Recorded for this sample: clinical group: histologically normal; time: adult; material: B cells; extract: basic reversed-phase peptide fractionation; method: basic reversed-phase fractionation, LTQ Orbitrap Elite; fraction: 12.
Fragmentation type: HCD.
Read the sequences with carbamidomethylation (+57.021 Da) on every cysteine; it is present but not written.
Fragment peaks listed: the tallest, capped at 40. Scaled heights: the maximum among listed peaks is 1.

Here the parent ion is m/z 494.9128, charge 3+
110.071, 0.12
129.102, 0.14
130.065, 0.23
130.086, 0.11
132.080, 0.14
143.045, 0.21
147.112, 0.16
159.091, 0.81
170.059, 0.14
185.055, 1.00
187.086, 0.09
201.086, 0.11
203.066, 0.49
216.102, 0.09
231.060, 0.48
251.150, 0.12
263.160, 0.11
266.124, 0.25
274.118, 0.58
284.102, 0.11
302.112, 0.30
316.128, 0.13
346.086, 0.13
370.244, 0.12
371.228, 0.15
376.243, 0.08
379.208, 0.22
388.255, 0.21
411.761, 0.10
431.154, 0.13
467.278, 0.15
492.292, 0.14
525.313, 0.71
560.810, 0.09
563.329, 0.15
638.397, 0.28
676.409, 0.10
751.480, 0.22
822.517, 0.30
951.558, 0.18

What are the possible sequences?
1. DDDWEALIHQLK [99%]

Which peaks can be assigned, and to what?
imm. H at 110.071, y1-H2O at 129.102, y1-NH3 at 130.086, y1 at 147.112, imm. W at 159.091, EA internal at 201.086, a2 at 203.066, b2 at 231.060, IH internal at 251.150, y4²⁺ at 263.160, HQ internal at 266.124, DW-CO internal at 274.118, DW internal at 302.112, WE internal at 316.128, b3 at 346.086, y3-H2O at 370.244, y3-NH3 at 371.228, y6²⁺ at 376.243, IHQ internal at 379.208, y3 at 388.255, y7²⁺ at 411.761, DWE internal at 431.154, y8-H2O²⁺ at 467.278, LIHQ internal at 492.292, y4 at 525.313, y9-NH3²⁺ at 560.810, y5 at 638.397, y6 at 751.480, y7 at 822.517, y8 at 951.558

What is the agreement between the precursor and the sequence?
The expected m/z is 494.9123, making the error +1.0 ppm.

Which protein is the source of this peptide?
Leucyl-cystinyl aminopeptidase (LNPEP, Q9UIQ6), residues 706 to 717.

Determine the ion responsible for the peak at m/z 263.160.
m/z 263.160, ion y4²⁺, the last 4 residues (HQLK), charge 2+.